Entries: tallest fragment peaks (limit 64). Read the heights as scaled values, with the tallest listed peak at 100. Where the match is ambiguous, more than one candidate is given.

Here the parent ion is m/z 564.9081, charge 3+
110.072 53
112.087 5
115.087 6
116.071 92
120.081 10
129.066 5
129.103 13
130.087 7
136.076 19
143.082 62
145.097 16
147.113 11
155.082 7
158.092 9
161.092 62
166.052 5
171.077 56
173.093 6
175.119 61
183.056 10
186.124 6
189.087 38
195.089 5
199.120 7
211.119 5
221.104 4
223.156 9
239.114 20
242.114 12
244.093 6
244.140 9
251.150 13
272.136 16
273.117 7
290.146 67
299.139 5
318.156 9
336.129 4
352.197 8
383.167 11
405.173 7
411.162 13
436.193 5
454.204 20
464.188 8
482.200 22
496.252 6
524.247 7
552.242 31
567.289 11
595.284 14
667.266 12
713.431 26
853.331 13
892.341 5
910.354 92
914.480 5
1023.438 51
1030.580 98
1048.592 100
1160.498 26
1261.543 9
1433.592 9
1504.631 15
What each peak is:
y1 175.119
y2 290.146
y3 405.173
y4 552.242
y5 667.266
y7 853.331
y8 910.354
y9 1023.438
y10 1160.498
y11 1261.543
y13 1433.592
y14 1504.631
b2 189.087
y1-NH3 158.092
y2-H2O 272.136
y2-NH3 273.117
y8-H2O 892.341
b2-H2O 171.077
b3-H2O 242.114
a2 161.092
internal AG 129.066
internal TA-CO 145.097
internal TA-H2O 155.082
internal TA 173.093
internal TH-CO 211.119
internal TH-H2O 221.104
internal HL-CO 223.156
internal TH 239.114
internal AGD 244.093
internal HL 251.150
internal THL 352.197
internal GDTH 411.162
H immonium 110.072
R-NH3 immonium 112.087
F immonium 120.081
Best hit: STAGDTHLGGEDFDS(fo)R - fairly confident
Modified residues: formylation on S15
Molecular formula: C68H101N21O30
Precursor mass error: +0.1 ppm
Intensity explained: 56%
Cleavages seen: 12 of 15
Precursor neutral mass: 1691.702 Da

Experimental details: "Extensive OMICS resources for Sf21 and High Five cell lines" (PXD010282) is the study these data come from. The study covers Spodoptera frugiperda and Trichoplusia ni. Conditions of this sample: strain: Sf21; material: cells; extract: tryptic peptides, high pH reversed-phase prefractionated; method: MaxQuant Andromeda peak list, HCD FTMS. The proteins had been digested by trypsin. Fragments with a clear isotope pattern were recalculated as singly charged ions.